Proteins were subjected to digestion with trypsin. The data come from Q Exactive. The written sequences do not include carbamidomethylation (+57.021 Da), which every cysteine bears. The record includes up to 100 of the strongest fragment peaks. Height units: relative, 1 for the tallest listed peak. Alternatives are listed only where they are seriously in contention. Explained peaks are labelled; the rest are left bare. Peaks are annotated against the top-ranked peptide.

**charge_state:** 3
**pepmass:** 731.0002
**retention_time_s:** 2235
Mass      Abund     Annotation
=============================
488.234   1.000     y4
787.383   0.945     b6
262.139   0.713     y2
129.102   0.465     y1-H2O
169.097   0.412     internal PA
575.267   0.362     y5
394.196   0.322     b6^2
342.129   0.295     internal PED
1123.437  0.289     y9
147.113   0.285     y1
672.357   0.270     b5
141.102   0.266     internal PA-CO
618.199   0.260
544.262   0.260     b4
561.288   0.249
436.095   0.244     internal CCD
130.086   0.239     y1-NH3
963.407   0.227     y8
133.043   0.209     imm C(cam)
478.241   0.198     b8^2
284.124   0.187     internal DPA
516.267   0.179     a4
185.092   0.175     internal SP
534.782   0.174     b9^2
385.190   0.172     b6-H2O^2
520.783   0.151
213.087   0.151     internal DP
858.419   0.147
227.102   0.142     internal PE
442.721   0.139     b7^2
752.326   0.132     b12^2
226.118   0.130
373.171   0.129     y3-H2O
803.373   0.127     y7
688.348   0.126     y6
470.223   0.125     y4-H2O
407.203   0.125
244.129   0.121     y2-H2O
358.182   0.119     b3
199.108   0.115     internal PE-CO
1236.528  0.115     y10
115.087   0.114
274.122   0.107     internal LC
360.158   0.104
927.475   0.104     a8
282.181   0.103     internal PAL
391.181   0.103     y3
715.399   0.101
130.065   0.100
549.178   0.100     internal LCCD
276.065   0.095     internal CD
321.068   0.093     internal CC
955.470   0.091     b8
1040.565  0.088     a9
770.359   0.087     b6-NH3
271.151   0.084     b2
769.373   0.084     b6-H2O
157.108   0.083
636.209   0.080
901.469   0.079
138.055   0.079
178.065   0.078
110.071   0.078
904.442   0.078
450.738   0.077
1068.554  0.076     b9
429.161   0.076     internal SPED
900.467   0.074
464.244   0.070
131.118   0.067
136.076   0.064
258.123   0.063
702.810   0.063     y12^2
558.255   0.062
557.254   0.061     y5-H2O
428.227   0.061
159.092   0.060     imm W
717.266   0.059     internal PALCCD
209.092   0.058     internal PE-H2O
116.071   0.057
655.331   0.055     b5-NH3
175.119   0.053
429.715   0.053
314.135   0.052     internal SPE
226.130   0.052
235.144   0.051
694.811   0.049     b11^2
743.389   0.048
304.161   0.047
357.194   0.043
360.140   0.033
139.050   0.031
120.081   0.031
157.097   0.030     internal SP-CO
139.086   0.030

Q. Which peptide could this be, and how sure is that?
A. {"RNSWKDPALCCDLSPEDK": "firm, 99%"}

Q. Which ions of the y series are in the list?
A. y1, y2, y3, y4, y5, y6, y7, y8, y9, y10 and y12.

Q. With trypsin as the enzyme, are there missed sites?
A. Missed sites: 2, after R1 and K5.

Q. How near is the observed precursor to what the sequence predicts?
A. Referenced to the computed m/z of 731.0017, the error is -2.1 ppm.